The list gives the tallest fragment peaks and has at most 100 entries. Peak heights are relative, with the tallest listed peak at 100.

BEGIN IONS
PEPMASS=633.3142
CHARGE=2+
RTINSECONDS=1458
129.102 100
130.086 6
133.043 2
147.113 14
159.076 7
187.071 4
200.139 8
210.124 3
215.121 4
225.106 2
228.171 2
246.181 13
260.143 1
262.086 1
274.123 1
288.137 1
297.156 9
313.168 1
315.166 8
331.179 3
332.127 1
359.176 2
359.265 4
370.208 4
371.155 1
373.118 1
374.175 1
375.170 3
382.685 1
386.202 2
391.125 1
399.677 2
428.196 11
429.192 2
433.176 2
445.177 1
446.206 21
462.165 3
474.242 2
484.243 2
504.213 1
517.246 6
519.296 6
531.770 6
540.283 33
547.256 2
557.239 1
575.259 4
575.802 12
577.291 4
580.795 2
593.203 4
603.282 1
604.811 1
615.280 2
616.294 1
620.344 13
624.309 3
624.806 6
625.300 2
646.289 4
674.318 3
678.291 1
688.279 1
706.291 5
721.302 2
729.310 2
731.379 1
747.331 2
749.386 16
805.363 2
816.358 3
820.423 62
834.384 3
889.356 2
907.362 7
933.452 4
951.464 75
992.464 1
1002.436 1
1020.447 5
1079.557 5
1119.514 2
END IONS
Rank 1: DAKMAETC[+57.0215]IVK (99%)
Monoisotopic mass: 1264.6155 Da | Share of listed intensity explained: 87% | Bond coverage: 10 of 10 | Precursor neutral mass: 1264.614 Da | Order not shown by the fragments: none
Interpreted peaks:
147.113  y1
246.181  y2
359.265  y3
519.296  y4
620.344  y5
749.386  y6
820.423  y7
951.464  y8
1079.557  y9
540.283  y9^2
575.802  y10^2
187.071  b2
315.166  b3
446.206  b4
517.246  b5
646.289  b6
747.331  b7
374.175  b7^2
907.362  b8
1020.447  b9
1119.514  b10
129.102  y1-H2O
130.086  y1-NH3
228.171  y2-H2O
731.379  y6-H2O
933.452  y8-H2O
531.770  y9-NH3^2
297.156  b3-H2O
428.196  b4-H2O
889.356  b8-H2O
445.177  b8-H2O^2
1002.436  b9-H2O
159.076  a2
624.309  precursor-H2O^2
624.806  precursor-NH3^2
200.139  int AK
260.143  int KM
262.086  int TC[+57.0215]
274.123  int C[+57.0215]I
331.179  int AKM
332.127  int MAE
373.118  int ETC[+57.0215]-H2O
375.170  int TC[+57.0215]I
391.125  int ETC[+57.0215]
433.176  int MAET
462.165  int AETC[+57.0215]
504.213  int ETC[+57.0215]I
133.043  imm C(cam)

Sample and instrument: Conditions of this sample: run type: standard. The method of fragmentation was HCD. The sample consists of synthetic peptides.